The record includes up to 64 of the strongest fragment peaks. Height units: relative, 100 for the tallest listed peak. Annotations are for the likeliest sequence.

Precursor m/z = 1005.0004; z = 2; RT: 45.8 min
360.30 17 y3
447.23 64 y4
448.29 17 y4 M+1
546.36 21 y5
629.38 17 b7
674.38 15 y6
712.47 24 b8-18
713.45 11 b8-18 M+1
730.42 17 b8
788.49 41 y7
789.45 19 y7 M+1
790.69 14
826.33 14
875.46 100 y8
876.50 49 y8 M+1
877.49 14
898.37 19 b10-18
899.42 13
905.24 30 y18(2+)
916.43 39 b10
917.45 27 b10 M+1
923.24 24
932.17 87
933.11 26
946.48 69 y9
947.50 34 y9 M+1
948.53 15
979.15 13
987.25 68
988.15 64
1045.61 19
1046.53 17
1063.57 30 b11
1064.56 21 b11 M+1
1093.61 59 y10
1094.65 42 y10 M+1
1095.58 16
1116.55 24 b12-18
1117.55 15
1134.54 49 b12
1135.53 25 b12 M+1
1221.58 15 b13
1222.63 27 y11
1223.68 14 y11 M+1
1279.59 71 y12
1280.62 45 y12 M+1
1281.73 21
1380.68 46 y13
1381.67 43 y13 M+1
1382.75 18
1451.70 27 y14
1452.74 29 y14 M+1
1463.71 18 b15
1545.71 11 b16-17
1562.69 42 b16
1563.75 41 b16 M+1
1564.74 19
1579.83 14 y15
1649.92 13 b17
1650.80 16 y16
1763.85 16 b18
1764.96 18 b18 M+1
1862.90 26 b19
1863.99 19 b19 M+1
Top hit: VTSAAQATGEFASNQVSNVK
Match probability: 99%
Modifications: none
Formula: C84H137N25O32
Calculated monoisotopic mass: 2007.9861 Da
Precursor error: +0.0 ppm
Share of listed intensity explained: 75%
Backbone bonds with an ion: 17 of 19
Protein match: Stress response regulator gls24 homolog (BM110_ORF1204, I7ISQ2)
Protein positions: 141-160

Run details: Species listed for the study: Streptococcus agalactiae FSL S3-026 and Streptococcus dysgalactiae subsp. equisimilis SK1249. Cleaved with trypsin. Fragment tolerance: 0.5 m/z.